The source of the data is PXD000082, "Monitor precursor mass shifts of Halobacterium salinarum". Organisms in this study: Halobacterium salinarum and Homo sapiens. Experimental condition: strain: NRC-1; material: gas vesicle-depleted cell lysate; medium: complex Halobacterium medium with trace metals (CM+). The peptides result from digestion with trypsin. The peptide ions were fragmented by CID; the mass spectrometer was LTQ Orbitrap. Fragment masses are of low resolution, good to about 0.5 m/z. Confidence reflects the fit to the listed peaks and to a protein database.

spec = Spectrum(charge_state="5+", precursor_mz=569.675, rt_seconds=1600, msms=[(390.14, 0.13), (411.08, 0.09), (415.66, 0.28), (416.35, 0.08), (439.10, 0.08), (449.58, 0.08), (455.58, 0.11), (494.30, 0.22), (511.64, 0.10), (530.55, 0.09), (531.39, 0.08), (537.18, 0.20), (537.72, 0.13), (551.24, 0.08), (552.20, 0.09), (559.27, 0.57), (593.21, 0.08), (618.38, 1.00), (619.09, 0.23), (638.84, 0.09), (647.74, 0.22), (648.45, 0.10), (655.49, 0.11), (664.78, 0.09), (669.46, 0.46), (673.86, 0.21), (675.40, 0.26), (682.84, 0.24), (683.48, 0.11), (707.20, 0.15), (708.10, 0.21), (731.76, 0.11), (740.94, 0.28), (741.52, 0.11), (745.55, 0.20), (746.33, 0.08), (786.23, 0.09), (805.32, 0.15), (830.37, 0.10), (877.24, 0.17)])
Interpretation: AHALAEDLDKETWESDDKPGFVTNR
Posterior probability: 90%
Runners-up: none close
Modified residues: none
Calculated monoisotopic mass: 2843.3362 Da
Share of listed intensity explained: 40%
Backbone bonds with an ion: 6 of 24
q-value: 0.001
Protein match: 3-hydroxyacyl-CoA dehydrogenase (hbd1, Q9HRI4)
Position in protein: 171-195
Organism: Halobacterium salinarum
Precursor neutral mass: 2843.339 Da
Order taken from the database: A1-E6, D7-E11, S15-V22, T23-R25
Assignments:
* 390.14 = y(3)
* 551.24 = y(14) 3+
* 593.21 = b(6)
* 618.38 = y(11) 2+ or y(5)-H2O
* 647.74 = b(12) 2+
* 669.46 = y(17)-H2O 3+
* 675.40 = y(6)-H2O or y(17) 3+
* 682.84 = y(12) 2+
* 740.94 = b(13) 2+
* 805.32 = b(14) 2+